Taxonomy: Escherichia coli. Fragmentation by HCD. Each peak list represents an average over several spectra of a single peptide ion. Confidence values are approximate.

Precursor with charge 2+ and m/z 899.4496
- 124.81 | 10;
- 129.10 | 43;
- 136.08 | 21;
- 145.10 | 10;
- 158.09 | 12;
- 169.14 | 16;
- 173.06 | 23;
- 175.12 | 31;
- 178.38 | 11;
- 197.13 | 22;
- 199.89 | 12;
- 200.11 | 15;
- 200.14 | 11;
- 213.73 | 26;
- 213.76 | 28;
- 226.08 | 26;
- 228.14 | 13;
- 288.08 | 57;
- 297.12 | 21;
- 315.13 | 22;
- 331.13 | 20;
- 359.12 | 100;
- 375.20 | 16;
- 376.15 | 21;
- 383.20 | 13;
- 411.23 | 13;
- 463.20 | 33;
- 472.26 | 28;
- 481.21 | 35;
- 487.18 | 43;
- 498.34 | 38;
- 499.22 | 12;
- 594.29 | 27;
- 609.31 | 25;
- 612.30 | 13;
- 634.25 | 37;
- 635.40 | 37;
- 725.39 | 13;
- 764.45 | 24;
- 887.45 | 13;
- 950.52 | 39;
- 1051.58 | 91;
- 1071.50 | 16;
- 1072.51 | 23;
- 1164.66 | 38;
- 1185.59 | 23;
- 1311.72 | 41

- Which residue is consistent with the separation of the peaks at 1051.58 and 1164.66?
  Spacing 113.08 -> leucine or isoleucine (L/I), residue mass 113.08.

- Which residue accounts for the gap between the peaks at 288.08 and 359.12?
  Observed 71.04, residue mass 71.04, matched to alanine (A).

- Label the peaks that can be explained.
  y1 (175.12) | y4 (498.34) | y5 (635.40) | y6 (764.45) | y7 (950.52) | y8 (1051.58) | y9 (1164.66) | y10 (1311.72) | b1 (173.06) | b2 (288.08) | b3 (359.12) | b4 (487.18) | b5 (634.25) | y1-NH3 (158.09) | a3 (331.13) | int(AQ) (200.11) | int(DAQ) (315.13)

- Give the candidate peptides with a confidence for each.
  (carb)-EDAQFITWEHPLIR (confidence 0.99)

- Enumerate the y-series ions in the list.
  y1, y4, y5, y6, y7, y8, y9 and y10.

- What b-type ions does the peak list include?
  b1, b2, b3, b4 and b5.

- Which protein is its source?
  RNA polymerase-associated protein RapA (rapA, P60240), residues 772 to 785.

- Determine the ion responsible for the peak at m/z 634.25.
  The signal at m/z 634.25 corresponds to b5, namely the first 5 residues (EDAQF), charge 1+.